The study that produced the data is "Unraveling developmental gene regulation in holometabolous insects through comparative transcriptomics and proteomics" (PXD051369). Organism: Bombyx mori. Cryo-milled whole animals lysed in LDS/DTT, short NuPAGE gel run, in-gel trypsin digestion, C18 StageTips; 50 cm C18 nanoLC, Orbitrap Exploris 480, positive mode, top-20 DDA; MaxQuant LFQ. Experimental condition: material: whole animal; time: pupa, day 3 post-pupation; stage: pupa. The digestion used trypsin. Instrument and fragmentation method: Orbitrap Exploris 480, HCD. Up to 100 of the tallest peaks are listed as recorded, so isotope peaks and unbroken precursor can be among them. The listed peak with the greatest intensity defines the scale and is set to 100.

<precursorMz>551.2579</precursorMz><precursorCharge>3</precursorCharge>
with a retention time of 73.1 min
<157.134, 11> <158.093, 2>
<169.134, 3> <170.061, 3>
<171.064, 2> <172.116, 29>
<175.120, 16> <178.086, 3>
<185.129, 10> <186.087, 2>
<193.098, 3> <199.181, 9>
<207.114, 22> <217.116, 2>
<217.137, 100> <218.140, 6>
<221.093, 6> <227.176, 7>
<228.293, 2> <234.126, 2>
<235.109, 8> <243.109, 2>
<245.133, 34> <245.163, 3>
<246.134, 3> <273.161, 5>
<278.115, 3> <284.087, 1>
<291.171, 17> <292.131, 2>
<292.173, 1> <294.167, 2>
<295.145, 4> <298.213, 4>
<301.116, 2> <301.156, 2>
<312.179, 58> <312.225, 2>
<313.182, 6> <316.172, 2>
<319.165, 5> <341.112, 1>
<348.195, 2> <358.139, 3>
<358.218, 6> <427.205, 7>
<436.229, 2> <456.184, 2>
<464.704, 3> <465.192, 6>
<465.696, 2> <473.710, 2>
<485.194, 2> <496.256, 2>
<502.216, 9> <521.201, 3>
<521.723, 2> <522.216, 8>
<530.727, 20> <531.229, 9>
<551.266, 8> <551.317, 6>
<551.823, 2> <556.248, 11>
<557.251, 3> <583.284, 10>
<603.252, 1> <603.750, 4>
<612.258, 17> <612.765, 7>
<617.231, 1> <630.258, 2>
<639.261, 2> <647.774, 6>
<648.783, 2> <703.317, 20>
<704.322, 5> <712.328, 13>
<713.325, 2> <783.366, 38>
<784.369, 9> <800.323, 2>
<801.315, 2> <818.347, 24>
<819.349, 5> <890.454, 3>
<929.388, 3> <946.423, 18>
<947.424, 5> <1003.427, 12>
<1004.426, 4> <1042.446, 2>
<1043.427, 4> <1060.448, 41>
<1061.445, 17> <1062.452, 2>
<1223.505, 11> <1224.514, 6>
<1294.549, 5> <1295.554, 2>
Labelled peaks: y1 (175.120); y2 (312.179); y3 (427.205); y4 (556.248); y5 (703.317); y6 (818.347); y7(2+) (473.710); y8 (1003.427); y8(2+) (502.216); y9 (1060.448); y9(2+) (530.727); y10 (1223.505); y10(2+) (612.258); y11 (1294.549); y11(2+) (647.774); b2 (245.133); b3 (358.218); y1-NH3 (158.093); y2-H2O (294.167); y6-NH3 (801.315); y7-H2O(2+) (464.704); y7-NH3(2+) (465.192); y9-H2O (1042.446); y9-NH3 (1043.427); y9-H2O(2+) (521.723); y9-NH3(2+) (522.216); y10-H2O(2+) (603.252); y10-NH3(2+) (603.750); y11-NH3(2+) (639.261); a2 (217.137); internal LA-CO (157.134); internal LA (185.129); internal GQ (186.087); internal YG-CO (193.098); internal LL-CO (199.181); internal AY-CO (207.114); internal YG (221.093); internal LL (227.176); internal AY (235.109); internal GGQ (243.109); internal YGG (278.115); internal AYG (292.131); internal LLA (298.213); internal GQD (301.116); internal LAY (348.195); internal GGQD (358.139); a2 M+1 (218.140); b2 M+1 (246.134); y2 M+1 (313.182); y7-NH3(2+) M+1 (465.696); y9(2+) M+1 (531.229); y4 M+1 (557.251); y10(2+) M+1 (612.765); y5 M+1 (704.322); y6 M+1 (819.349); y8 M+1 (1004.426); y9 M+1 (1061.445); y9 M+2 (1062.452); y10 M+1 (1224.514); y11 M+1 (1295.554)
Interpretation: MLLAYGGQDFEDHR, confident, 99%
Molecular formula: C72H106N20O23S; Theoretical neutral mass: 1650.7460 Da; Precursor mass error: +3.5 ppm; Bond coverage: 12 of 13; Taxon: Bombyx mori; Order not shown by the fragments: M1-L2